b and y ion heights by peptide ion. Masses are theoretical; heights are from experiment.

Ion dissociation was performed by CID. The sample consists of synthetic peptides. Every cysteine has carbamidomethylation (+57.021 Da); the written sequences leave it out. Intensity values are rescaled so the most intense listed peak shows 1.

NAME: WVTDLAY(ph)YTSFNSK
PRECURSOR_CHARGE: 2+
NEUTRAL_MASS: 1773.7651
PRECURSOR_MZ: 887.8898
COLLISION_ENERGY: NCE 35
m/z, Relative, Ion
286.155, 0.05, b2+
348.188, 0.05, y3+
387.203, 0.07, b3+
495.256, 0.09, y4+
502.230, 0.10, b4+
580.737, 0.03, y9++
582.288, 0.44, y5+
615.314, 0.18, b5+
637.279, 0.07, y10++
683.336, 0.27, y6+
686.351, 0.23, b6+
694.792, 0.02, y11++
745.316, 0.24, y12++
794.850, 0.06, y13++
846.399, 0.56, y7+
929.380, 0.23, b7+
1089.429, 0.90, y8+
1092.444, 0.16, b8+
1160.466, 1.00, y9+
1193.491, 0.22, b9+
1273.550, 0.29, y10+
1280.523, 0.06, b10+
1388.577, 0.29, y11+
1427.592, 0.03, b11+
1489.625, 0.53, y12+
1541.635, 0.04, b12+
1588.693, 0.03, y13+
1628.667, 0.03, b13+

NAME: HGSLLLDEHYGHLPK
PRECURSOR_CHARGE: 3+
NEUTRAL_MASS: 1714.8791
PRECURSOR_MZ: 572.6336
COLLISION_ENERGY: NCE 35
m/z, Relative, Ion
195.088, 0.05, b2+
244.166, 0.32, y2+
282.120, 0.02, b3+
357.250, 0.07, y3+
395.204, 0.05, b4+
426.230, 0.26, y7++
433.224, 0.02, b8++
490.751, 0.39, y8++
494.309, 0.11, y4+
501.754, 0.28, b9++
508.288, 0.11, b5+
548.265, 0.12, y9++
551.330, 0.28, y5+
583.285, 0.21, b10++
604.807, 0.04, y10++
611.796, 0.05, b11++
621.372, 0.04, b6+
661.349, 0.04, y11++
680.326, 0.65, b12++
714.393, 0.25, y6+
717.891, 0.14, y12++
736.399, 1.00, b7+
761.407, 0.12, y13++
785.394, 0.07, b14++
789.917, 0.46, y14++
851.452, 0.07, y7+
865.441, 0.16, b8+
1002.500, 0.02, b9+

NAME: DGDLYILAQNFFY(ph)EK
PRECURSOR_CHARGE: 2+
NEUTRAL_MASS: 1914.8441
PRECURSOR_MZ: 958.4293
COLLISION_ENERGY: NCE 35
m/z, Relative, Ion
276.155, 0.02, y2+
288.083, 0.03, b3+
401.167, 0.07, b4+
519.185, 0.62, y3+
528.215, 0.02, y7++
564.230, 0.30, b5+
620.276, 0.03, y9++
666.253, 0.29, y4+
676.818, 0.02, y10++
677.314, 0.51, b6+
758.350, 0.10, y11++
790.398, 0.52, b7+
813.322, 0.28, y5+
814.892, 0.17, y12++
861.435, 0.45, b8+
872.405, 0.01, y13++
900.916, 0.07, y14++
927.365, 0.72, y6+
989.494, 0.28, b9+
1055.423, 0.12, y7+
1103.537, 0.11, b10+
1126.460, 1.00, y8+
1239.545, 0.94, y9+
1250.605, 0.20, b11+
1352.629, 0.48, y10+
1397.674, 0.35, b12+
1515.692, 0.13, y11+
1640.703, 0.18, b13+
1769.746, 0.06, b14+

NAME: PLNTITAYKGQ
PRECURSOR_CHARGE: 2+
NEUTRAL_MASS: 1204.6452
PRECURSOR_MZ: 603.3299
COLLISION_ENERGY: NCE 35
m/z, Relative, Ion
204.098, 0.02, y2+
211.144, 0.06, b2+
325.187, 0.17, b3+
332.193, 0.11, y3+
426.235, 0.15, b4+
441.240, 0.02, y8++
495.256, 0.27, y4+
498.261, 0.02, y9++
501.785, 0.02, b9++
530.295, 0.05, b10++
539.319, 0.29, b5+
554.803, 0.10, y10++
566.293, 0.28, y5+
640.366, 0.08, b6+
667.341, 1.00, y6+
711.404, 0.10, b7+
780.425, 0.19, y7+
874.467, 0.07, b8+
881.473, 0.12, y8+
995.516, 0.26, y9+
1002.562, 0.08, b9+
1059.583, 0.06, b10+
1108.600, 0.03, y10+

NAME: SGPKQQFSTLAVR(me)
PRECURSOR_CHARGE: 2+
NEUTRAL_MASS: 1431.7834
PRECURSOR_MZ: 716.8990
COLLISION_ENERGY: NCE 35
m/z, Relative, Ion
242.114, 0.02, b3+
288.203, 0.03, y2+
359.240, 0.09, y3+
370.208, 0.07, b4+
387.201, 0.03, b7++
472.324, 0.08, y4+
481.241, 0.12, b9++
498.267, 0.22, b5+
532.298, 0.02, y9++
573.372, 0.13, y5+
596.346, 0.07, y10++
622.835, 0.01, b12++
626.326, 0.12, b6+
644.872, 0.86, y11++
660.404, 0.37, y6+
673.383, 0.18, y12++
773.394, 0.09, b7+
807.472, 0.63, y7+
860.426, 0.05, b8+
935.531, 0.97, y8+
961.474, 0.03, b9+
1063.589, 1.00, y9+
1074.558, 0.05, b10+
1145.595, 0.04, b11+
1191.684, 0.08, y10+
1244.663, 0.11, b12+

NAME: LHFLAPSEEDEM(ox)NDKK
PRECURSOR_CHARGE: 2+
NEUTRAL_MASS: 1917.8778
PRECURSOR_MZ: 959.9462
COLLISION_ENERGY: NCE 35
m/z, Relative, Ion
275.208, 0.01, y2+
398.219, 0.24, b3+
511.303, 0.09, b4+
512.716, 0.02, y8++
582.340, 0.51, b5+
651.313, 0.03, y5+
669.280, 0.04, y11++
679.393, 0.02, b6+
704.798, 0.04, y12++
780.356, 0.13, y6+
834.875, 0.28, y14++
886.893, 0.06, b15++
895.383, 0.14, y7+
903.404, 0.07, y15++
1024.425, 0.08, y8+
1139.537, 0.11, b10+
1153.468, 0.02, y9+
1240.500, 0.04, y10+
1268.579, 0.04, b11+
1337.553, 1.00, y11+
1408.590, 0.27, y12+
1415.615, 0.02, b12+
1521.674, 0.14, y13+
1529.658, 0.02, b13+
1644.685, 0.11, b14+
1668.742, 0.11, y14+